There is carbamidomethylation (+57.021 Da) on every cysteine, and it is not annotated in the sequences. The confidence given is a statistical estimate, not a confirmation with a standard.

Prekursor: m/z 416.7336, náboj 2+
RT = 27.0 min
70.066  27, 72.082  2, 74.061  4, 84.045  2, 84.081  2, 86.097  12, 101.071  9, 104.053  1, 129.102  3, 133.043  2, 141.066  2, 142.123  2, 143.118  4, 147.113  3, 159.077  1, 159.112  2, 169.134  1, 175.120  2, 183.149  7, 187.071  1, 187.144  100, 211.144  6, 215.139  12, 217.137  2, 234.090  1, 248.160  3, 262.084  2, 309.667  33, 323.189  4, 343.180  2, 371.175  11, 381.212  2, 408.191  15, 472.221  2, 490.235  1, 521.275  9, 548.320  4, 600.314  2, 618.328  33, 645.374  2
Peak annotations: 147.113 is y1, 248.160 is y2, 408.191 is y3, 521.275 is y4, 618.328 is y5, 309.667 is y5²⁺, 215.139 is b2, 129.102 is y1-H2O, 600.314 is y5-H2O, 74.061 is a1, 187.144 is a2, 183.149 is int. LP-CO, 211.144 is int. LP, 234.090 is int. CT-CO, 262.084 is int. CT, 371.175 is int. PLC, 472.221 is int. PLCT, 70.066 is P immonium, 84.081 is K-NH3 immonium, 86.097 is L/I immonium, 133.043 is C(cam) immonium
Best match: TLPLCTK - 99%
PTMs: only the fixed ones
Formula: C36H65N9O11S
Calculated mass: 831.4524 Da
Mass error: +0.3 ppm
Matched intensity: 86%
From protein: 2-oxoisovalerate dehydrogenase complex, E1 component, beta subunit (MXAN_4565, Q1D3P0)
Location: 236-242
Organism: Myxococcus xanthus
Order not fixed by the main ion series: T1-L2

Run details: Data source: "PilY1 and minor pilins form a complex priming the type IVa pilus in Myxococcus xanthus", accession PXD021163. In terms of species, the sample is from Myxococcus xanthus DK 1622. Conditions of this sample: strain: DK1622 derivative. Cleavage enzyme: trypsin. Spectra were acquired on Q Exactive.